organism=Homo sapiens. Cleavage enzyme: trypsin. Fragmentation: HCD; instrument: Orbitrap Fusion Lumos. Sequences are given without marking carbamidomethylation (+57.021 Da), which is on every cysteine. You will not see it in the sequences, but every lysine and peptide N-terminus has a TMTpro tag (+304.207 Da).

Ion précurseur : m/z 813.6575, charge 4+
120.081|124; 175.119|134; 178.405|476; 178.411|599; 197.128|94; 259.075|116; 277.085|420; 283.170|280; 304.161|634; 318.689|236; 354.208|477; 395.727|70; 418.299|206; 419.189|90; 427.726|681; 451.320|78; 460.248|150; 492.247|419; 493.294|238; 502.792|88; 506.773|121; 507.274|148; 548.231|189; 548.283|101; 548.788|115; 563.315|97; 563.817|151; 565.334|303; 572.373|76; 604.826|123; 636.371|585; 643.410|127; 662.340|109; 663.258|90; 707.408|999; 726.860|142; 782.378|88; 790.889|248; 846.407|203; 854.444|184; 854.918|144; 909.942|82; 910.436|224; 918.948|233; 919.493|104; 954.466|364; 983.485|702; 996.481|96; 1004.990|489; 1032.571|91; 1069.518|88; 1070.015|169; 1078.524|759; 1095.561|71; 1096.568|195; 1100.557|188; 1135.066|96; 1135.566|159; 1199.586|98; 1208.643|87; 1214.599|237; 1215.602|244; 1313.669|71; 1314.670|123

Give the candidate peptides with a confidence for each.
LM(+15.99)AAM(+15.99)EIFTAQQQEDIKDEDER
Probability: 99%
Runners-up: none

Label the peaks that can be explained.
m/z 120.081: imm(F)
m/z 175.119: y1
m/z 259.075: M(+15.99)E-18 internal
m/z 277.085: M(+15.99)E internal
m/z 304.161: y2
m/z 418.299: b1
m/z 419.189: y3
m/z 548.231: y4
m/z 548.283: y6^2
m/z 548.788: y6^2 iso1
m/z 565.334: b2
m/z 572.373: b3-64
m/z 604.826: y7^2
m/z 636.371: b3
m/z 643.410: b4-64
m/z 662.340: y8^2
m/z 663.258: y5
m/z 707.408: b4
m/z 726.860: y9^2
m/z 782.378: y10-17^2
m/z 790.889: y10^2
m/z 846.407: y11-17^2
m/z 854.444: b5
m/z 854.918: y11^2
m/z 909.942: y12-18^2
m/z 910.436: y12-17^2
m/z 918.948: y12^2
m/z 919.493: b6-64
m/z 954.466: y13^2
m/z 983.485: b6
m/z 996.481: y14-17^2
m/z 1004.990: y14^2
m/z 1032.571: b7-64
m/z 1069.518: y15-18^2
m/z 1070.015: y15-17^2
m/z 1078.524: y15^2
m/z 1095.561: y6
m/z 1096.568: b7
m/z 1135.066: y16^2
m/z 1135.566: y16^2 iso1
m/z 1199.586: y17^2
m/z 1208.643: y7

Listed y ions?
y1, y2, y3, y4, y5, y6, y7, y8, y9, y10, y11, y12, y13, y14, y15, y16 and y17.

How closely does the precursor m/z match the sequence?
The calculated m/z is 813.6568, so the error is +0.8 ppm.

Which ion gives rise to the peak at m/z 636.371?
m/z 636.371 corresponds to b3, i.e. the first 3 residues (LMA), charge 1+.

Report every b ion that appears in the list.
b1, b2, b3, b4, b5, b6 and b7.